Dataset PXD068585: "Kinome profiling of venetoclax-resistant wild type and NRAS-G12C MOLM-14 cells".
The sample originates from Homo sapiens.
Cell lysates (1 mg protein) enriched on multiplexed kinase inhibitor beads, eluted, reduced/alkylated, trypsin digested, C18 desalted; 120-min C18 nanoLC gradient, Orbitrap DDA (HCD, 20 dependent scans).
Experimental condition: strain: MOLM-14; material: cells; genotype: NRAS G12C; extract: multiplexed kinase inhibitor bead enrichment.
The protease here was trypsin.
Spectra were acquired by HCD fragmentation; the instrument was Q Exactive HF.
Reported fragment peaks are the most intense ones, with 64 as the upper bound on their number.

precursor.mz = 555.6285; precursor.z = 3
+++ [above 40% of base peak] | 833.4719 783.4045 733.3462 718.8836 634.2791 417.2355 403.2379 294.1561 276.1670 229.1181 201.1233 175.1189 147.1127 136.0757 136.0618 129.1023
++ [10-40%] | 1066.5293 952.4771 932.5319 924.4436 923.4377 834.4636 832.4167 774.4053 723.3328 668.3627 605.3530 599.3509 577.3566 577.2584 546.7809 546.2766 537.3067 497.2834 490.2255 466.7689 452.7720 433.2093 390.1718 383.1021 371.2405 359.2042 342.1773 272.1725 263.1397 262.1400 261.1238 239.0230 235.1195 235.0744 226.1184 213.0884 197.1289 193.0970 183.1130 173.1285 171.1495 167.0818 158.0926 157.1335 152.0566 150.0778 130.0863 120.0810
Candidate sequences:
- VETLRPHVVGSGGNDK, probability 99%
Mods: none
Theoretical neutral mass: 1663.8642 Da
Precursor error: -0.3 ppm
Bond coverage: 11 of 15
Source protein: Serine/threonine-protein kinase MARK2 (MARK2, Q7KZI7)
Residues: 665-680
Taxon: Homo sapiens
Neutral mass: 1663.864 Da
Order not shown by the fragments: L4-R5, P6-H7, G12-N14
Identified fragments:
m/z 129.1023: y1-H2O
m/z 130.0863: y1-NH3
m/z 147.1127: y1
m/z 201.1233: a2
m/z 229.1181: b2
m/z 235.1195: int. PH
m/z 262.1400: y2
m/z 371.2405: int. TLR
m/z 417.2355: b7²⁺
m/z 466.7689: b8²⁺
m/z 490.2255: y5
m/z 577.2584: y6
m/z 599.3509: b5
m/z 634.2791: y7
m/z 668.3627: y13²⁺
m/z 718.8836: y14²⁺
m/z 733.3462: y8
m/z 774.4053: y15-H2O²⁺
m/z 783.4045: y15²⁺
m/z 832.4167: y9
m/z 932.5319: b8
m/z 1066.5293: y11